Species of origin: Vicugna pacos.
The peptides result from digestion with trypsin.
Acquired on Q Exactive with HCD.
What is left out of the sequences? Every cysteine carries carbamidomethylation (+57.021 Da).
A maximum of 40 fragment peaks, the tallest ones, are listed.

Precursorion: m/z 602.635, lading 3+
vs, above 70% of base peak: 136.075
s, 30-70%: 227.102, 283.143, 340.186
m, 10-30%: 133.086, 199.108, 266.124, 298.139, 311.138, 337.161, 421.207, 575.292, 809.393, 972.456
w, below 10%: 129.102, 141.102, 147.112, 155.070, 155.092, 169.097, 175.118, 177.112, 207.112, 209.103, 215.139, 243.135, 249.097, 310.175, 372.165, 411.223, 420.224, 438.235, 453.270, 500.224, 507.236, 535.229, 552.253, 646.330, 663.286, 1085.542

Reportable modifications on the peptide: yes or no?
None.

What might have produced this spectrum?
FYAPELLYYAHQYK (confidence 99%)

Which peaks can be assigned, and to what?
{"147.112": "y1 +K", "310.175": "y2 +Y", "438.235": "y3 +Q", "575.292": "y4 +H", "646.330": "y5 +A", "809.393": "y6 +Y", "972.456": "y7 +Y", "1085.542": "y8 +L", "311.138": "b2 +FY", "129.102": "y1-H2O", "420.224": "y3-H2O", "421.207": "y3-NH3", "283.143": "a2", "141.102": "int AP-CO", "169.097": "int AP", "199.108": "int PE-CO", "209.103": "int AH", "215.139": "int EL-CO", "227.102": "int PE", "243.135": "int EL", "266.124": "int HQ", "298.139": "int APE", "337.161": "int AHQ", "340.186": "int PEL", "372.165": "int YAH", "411.223": "int APEL", "453.270": "int PELL", "500.224": "int YAHQ", "535.229": "int YYAH", "136.075": "imm Y"}

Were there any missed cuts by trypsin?
It has none.

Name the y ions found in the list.
y1, y2, y3, y4, y5, y6, y7 and y8.